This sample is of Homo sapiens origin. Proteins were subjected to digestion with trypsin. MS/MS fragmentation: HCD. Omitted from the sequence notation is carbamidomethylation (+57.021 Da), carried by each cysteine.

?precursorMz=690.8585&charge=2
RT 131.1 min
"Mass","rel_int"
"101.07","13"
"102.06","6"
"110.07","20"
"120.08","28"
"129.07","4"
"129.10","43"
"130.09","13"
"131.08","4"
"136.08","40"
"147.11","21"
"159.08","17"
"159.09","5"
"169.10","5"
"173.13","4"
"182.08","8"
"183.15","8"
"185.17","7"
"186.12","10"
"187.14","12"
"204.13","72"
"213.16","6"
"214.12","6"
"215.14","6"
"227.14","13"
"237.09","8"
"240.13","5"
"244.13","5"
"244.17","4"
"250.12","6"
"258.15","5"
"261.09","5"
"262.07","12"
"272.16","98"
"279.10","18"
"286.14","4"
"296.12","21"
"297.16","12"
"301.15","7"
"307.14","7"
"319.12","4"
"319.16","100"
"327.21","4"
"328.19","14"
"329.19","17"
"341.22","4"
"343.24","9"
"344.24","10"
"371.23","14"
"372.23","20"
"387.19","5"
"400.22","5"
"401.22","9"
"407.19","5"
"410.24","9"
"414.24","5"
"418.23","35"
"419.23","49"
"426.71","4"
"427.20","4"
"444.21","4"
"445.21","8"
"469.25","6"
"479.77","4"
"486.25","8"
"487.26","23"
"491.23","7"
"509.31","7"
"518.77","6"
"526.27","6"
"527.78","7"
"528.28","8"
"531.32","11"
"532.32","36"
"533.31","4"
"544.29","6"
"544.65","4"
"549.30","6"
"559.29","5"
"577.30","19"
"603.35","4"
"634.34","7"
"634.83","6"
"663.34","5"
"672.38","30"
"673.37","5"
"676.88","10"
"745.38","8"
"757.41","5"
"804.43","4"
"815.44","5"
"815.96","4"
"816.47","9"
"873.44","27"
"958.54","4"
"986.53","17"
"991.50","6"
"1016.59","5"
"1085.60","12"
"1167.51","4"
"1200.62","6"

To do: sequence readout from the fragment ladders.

Charge 2+ and m/z 690.8585 put the neutral mass of the precursor at 1379.702 Da.

y series from the C-terminal end, starting value H2O + H+ (19.018):
y1 182.08: +163.06 = Y
y2 296.12: +114.04 = N
y(n) 804.43: +508.31 = a gap, left open
How far from the last y ion to MH+? 576.28 = a gap, left open

Beginning at a proton (1.007), read the b ions from the N-terminus:
b2 244.13: +243.12 = possibly D + K, or R + S
b3 301.15: +57.02 = G
b4 414.24: +113.09 = L/I
b5 577.30: +163.06 = Y
b7 745.38: +168.08 = possibly A + P
b8 873.44: +128.06 = Q
b9 986.53: +113.09 = L/I
b10 1085.60: +99.07 = V
The last b ion falls 277.10 short of MH+ minus water, which corresponds to possibly N + Y

Together the steps give <243.12>GLY<168.08>QLVNY, with each open stretch written as its mass. Leu and Ile weigh the same, so both are written L.

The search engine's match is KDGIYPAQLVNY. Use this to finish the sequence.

243.12 Da is KD, whose residues add up to 243.122.
168.08 Da is PA, whose residues add up to 168.090.
Its calculated mass is 1379.709 Da, and the precursor gives 1379.702.

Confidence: 99%
Marked peaks: 101.07 is imm Q; 136.08 is imm Y; 182.08 is y1; 244.13 is b2; 279.10 is y2-NH3; 296.12 is y2; 301.15 is b3; 414.24 is b4; 549.30 is a5; 559.29 is b5-H2O; 577.30 is b5; 745.38 is b7; 804.43 is y7; 873.44 is b8; 958.54 is a9; 986.53 is b9; 1085.60 is b10